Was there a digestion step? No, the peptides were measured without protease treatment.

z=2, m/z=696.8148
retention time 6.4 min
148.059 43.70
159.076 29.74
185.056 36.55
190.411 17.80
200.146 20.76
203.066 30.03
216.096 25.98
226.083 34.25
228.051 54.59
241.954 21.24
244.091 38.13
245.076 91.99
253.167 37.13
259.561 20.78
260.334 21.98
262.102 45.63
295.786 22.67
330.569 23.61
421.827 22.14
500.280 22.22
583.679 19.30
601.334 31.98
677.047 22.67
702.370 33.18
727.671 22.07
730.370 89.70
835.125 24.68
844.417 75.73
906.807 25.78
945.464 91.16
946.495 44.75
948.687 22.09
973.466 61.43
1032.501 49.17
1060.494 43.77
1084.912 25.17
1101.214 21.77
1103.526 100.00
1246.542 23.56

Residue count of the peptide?
Peptide length = 12 residues.

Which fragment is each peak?
y1 at 148.059, y2 at 262.102, b4 at 500.280, b5 at 601.334, b6 at 730.370, b7 at 844.417, b8 at 973.466, b9 at 1060.494, y2-H2O at 244.091, y2-NH3 at 245.076, b2-NH3 at 253.167, a8 at 945.464

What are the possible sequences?
- IRETTENESANE: high, 99%

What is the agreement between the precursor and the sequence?
m/z calculated: 696.8155. Resulting error: -1.0 ppm.

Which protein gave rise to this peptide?
Photosystem II protein D1 (psbA, P04998, Medicago sativa), residues 224 to 235 (other genes whose proteins hold it: 7).